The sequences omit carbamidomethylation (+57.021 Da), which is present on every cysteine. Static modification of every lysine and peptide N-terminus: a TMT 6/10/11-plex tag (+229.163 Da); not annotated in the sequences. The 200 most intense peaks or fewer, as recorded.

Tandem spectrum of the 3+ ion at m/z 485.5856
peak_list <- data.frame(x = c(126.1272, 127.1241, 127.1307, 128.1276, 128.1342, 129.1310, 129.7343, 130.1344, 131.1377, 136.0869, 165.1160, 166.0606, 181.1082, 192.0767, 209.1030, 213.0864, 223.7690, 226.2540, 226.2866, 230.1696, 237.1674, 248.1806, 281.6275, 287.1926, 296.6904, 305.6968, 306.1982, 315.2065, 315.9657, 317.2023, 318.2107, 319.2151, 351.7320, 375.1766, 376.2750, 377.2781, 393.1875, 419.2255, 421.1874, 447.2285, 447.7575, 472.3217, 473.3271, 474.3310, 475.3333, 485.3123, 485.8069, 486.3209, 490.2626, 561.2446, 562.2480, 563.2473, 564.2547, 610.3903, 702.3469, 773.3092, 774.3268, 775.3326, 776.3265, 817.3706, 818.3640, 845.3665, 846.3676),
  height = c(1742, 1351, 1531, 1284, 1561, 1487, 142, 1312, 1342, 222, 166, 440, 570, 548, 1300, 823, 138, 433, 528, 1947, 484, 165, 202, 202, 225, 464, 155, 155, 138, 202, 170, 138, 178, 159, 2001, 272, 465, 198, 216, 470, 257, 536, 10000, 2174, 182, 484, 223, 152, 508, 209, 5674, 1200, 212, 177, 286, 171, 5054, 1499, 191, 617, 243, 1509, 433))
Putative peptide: GCDPDAHPK (near certain, 99%)
PTMs: only the fixed ones | Explained intensity: 85% | Protein's organism: Homo sapiens | Observed mass: 1453.735 Da
Fragment annotation:
tag reporter	126.13
tag reporter	127.12
tag reporter	127.13
tag reporter	128.13
tag reporter	128.13
tag reporter	129.13
tag reporter	130.13
tag reporter	131.14
internal AH-CO	181.11
internal AH	209.10
internal DP	213.09
intact tag	230.17
y2^2	237.17
b1	287.19
y3^2	305.70
y3^2 M+1	306.20
y1	376.28
y1 M+1	377.28
a2	419.23
y2	473.33
y2 M+1	474.33
y2 M+2	475.33
b3	562.25
b3 M+1	563.25
b3 M+2	564.25
y3	610.39
b5	774.33
b5 M+1	775.33
a6	817.37
b6	845.37
b6 M+1	846.37

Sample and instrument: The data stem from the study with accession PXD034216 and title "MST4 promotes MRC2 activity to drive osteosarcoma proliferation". Source species: Homo sapiens. Experimental condition: strain: SaOS-2; material: osteosarcoma cells; tmt mix: MST4 overexpression and empty vector control, three replicates each. Digestion enzyme: trypsin. Acquired on Orbitrap Fusion with HCD.